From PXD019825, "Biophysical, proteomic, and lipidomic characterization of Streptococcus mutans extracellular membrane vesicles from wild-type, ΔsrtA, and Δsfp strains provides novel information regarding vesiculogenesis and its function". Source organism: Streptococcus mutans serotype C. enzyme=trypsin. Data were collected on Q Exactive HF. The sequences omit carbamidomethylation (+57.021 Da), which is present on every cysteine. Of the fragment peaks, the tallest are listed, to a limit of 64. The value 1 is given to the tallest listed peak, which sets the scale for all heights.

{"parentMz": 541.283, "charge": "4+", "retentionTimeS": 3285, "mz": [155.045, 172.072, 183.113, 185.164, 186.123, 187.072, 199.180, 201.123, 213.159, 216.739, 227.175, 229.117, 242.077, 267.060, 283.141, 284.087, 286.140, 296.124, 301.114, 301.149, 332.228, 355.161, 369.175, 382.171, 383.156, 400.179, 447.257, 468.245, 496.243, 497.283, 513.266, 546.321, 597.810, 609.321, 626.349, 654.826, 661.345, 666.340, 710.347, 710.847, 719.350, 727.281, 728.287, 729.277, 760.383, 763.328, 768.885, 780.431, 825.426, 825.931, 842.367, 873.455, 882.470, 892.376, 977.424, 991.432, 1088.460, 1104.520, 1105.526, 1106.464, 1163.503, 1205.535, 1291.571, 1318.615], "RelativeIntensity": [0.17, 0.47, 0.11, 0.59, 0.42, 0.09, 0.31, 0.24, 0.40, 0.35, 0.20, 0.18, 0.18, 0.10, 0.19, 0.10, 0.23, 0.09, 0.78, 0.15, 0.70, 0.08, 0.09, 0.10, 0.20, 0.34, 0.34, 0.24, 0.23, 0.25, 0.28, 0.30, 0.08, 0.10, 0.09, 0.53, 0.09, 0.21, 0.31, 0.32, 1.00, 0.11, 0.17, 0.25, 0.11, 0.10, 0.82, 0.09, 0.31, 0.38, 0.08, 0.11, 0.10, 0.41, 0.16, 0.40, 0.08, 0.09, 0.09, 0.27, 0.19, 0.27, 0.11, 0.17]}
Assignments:
- y3, 332.23
- y4, 447.26
- y5, 546.32
- y6, 661.35
- y10++, 597.81
- y11++, 654.83
- y12++, 719.35
- y13++, 768.89
- y14++, 825.43
- b2, 172.07
- b3, 301.11
- b4, 400.18
- b5, 513.27
- b6, 626.35
- y12-H2O++, 710.35
- y15-NH3++, 873.46
- b2-NH3, 155.05
- b3-NH3, 284.09
- b4-H2O, 382.17
- b4-NH3, 383.16
- b5-NH3, 496.24
- b6-NH3, 609.32
- internal VL-CO, 185.16
- internal GK, 186.12
- internal GE, 187.07
- internal LL-CO, 199.18
- internal EV-CO, 201.12
- internal VL, 213.16
- internal LL, 227.18
- internal EV, 229.12
- internal GEV, 286.14
- internal DGK, 301.15
- y12-H2O++ isotope, 710.85
- y14++ isotope, 825.93
Suggested sequence: NGEVLLVENTRFEDVDGKK
Posterior probability: 0.99
Not ruled out: nothing close
Molecular formula: C93H152N26O33 | Theoretical neutral mass: 2161.1015 Da | Matched intensity: 68% | Backbone bonds with an ion: 12 of 18 | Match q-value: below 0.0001 | Source protein: Phosphoglycerate kinase (pgk, Q8DVV2) | Residues: 109-127 | Measured neutral mass: 2161.103 Da | Residues whose order the peaks leave open: N1-G2, T10-E13, G17-K19